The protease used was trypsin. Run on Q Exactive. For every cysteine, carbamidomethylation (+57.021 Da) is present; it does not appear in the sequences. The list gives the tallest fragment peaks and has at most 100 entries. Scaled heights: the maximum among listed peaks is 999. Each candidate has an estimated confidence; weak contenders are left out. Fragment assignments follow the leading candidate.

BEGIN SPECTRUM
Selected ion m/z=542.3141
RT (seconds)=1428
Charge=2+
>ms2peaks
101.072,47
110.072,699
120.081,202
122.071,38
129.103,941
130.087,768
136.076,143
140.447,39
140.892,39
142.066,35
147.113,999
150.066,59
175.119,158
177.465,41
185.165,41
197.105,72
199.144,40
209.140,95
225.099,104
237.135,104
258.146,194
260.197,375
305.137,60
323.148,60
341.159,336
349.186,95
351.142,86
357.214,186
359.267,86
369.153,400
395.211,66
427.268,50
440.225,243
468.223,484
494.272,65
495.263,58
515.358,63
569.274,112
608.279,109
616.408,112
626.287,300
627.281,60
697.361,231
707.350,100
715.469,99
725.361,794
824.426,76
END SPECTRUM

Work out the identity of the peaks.
imm(H) = 110.07, y1-H2O = 129.10, y1-NH3 = 130.09, y1 = 147.11, int. SH-CO = 197.11, int. VV = 199.14, int. HV-CO = 209.14, int. SH = 225.10, int. HV = 237.14, int. VTG = 258.15, y2 = 260.20, a4 = 341.16, b4-H2O = 351.14, int. VTGV = 357.21, y3 = 359.27, b4 = 369.15, a5 = 440.23, b5 = 468.22, y5 = 515.36, b6 = 569.27, b7-H2O = 608.28, y6 = 616.41, b7 = 626.29, a8 = 697.36, b8-H2O = 707.35, y7 = 715.47, b8 = 725.36, b9 = 824.43

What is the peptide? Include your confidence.
GSSHVTGVVLK, 99%